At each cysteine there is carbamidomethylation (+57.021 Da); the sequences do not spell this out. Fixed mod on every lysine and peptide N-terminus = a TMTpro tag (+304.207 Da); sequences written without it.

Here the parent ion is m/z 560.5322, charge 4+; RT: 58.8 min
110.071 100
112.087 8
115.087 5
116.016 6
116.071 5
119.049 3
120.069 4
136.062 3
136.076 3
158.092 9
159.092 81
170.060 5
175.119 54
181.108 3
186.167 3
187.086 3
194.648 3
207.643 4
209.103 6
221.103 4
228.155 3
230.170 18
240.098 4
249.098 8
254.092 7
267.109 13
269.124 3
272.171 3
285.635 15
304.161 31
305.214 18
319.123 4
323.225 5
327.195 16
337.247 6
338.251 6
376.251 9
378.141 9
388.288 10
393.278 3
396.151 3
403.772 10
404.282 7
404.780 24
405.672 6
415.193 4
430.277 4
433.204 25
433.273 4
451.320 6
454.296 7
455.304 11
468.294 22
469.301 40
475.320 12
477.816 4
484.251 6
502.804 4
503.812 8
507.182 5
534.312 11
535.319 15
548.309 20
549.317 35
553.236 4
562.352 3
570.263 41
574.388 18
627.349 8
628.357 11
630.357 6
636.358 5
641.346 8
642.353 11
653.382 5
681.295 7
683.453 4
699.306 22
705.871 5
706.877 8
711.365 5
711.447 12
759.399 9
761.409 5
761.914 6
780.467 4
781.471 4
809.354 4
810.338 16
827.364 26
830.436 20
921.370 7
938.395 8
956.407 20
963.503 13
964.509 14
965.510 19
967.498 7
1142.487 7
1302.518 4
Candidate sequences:
#1 AKECWEQEHEER (confident, 99%)
Modified residues: only the fixed ones
Theoretical neutral mass: 2238.0985 Da
Precursor mass error: +0.5 ppm
Bond coverage: 11 of 11
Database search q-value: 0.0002
Protein: Troponin I, slow skeletal muscle (TNNI1, P19237)
Location: 26-37
Taxon: Homo sapiens
Precursor neutral mass: 2238.100 Da
Stretches of unproven order: none
Matched peaks: 110.071 is immonium H; 112.087 is immonium R-NH3; 158.092 is y1-NH3+; 159.092 is immonium W; 175.119 is y1+; 249.098 is int(EH-H2O); 267.109 is int(EH); 285.635 is y4++; 304.161 is y2+; 305.214 is cleaved tag; 376.251 is b1+; 378.141 is int(EHE-H2O); 396.151 is int(EHE); 404.780 is b2++; 405.672 is y6-NH3++; 415.193 is y3-H2O+; 433.204 is y3+; 469.301 is b3++; 549.317 is b4++; 553.236 is y4-NH3+; 562.352 is int(KE); 570.263 is y4+; 642.353 is b5++; 681.295 is y5-H2O+; 699.306 is y5+; 706.877 is b6++; 809.354 is y6-H2O+; 810.338 is y6-NH3+; 827.364 is y6+; 938.395 is y7-H2O+; 956.407 is y7+; 1142.487 is y8+; 1302.518 is y9+

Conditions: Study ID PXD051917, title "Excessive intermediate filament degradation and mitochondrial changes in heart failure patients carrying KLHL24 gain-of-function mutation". The sample under study is from Homo sapiens. Proteolysis: trypsin. Fragmentation: HCD; instrument: Orbitrap Exploris 480.